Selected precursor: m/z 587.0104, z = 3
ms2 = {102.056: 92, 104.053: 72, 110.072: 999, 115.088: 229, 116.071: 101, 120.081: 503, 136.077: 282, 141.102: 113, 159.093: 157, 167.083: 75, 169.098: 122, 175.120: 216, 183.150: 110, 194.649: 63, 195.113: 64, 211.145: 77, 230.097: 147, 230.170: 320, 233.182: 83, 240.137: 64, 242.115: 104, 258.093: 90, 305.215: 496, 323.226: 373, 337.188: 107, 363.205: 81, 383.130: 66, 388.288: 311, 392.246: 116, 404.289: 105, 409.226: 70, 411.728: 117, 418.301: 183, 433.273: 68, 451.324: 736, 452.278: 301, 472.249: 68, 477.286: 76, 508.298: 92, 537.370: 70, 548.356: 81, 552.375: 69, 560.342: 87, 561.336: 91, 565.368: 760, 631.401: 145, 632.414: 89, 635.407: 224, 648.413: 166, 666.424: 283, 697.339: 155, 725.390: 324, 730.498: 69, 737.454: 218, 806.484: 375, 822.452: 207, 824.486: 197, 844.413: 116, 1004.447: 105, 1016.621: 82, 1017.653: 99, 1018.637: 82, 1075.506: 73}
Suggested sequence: (tmtpro)-FITASLPC(cam)NK(tmtpro)
Confidence: 99%
Elemental formula: C67[13C]14H133N15[15N]4O21S | Calculated mass: 1757.9995 Da | Mass error: +5.6 ppm | Matched intensity: 42% | Backbone bonds with an ion: 8 of 9 | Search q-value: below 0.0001 | Protein match: Receptor-type tyrosine-protein phosphatase S (Ptprs, B0V2N1) | Protein positions: 1656-1665 | Measured neutral mass: 1758.009 Da
Interpreted peaks: immonium F at 120.081; cleaved tag at 305.215; y3++ at 363.205; y4++ at 411.728; y1 at 451.324; b1 at 452.278; a2 at 537.370; b2 at 565.368; b3-H2O at 648.413; b3 at 666.424; y3 at 725.390; b4 at 737.454; b5-H2O at 806.484; y4 at 822.452; b5 at 824.486; b7-H2O at 1016.621

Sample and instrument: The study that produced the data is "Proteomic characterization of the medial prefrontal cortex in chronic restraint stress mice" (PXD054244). Sample from Mus musculus. The sample: material: medial prefrontal cortex. The sample was digested using trypsin. Instrument of acquisition: Orbitrap Fusion Lumos.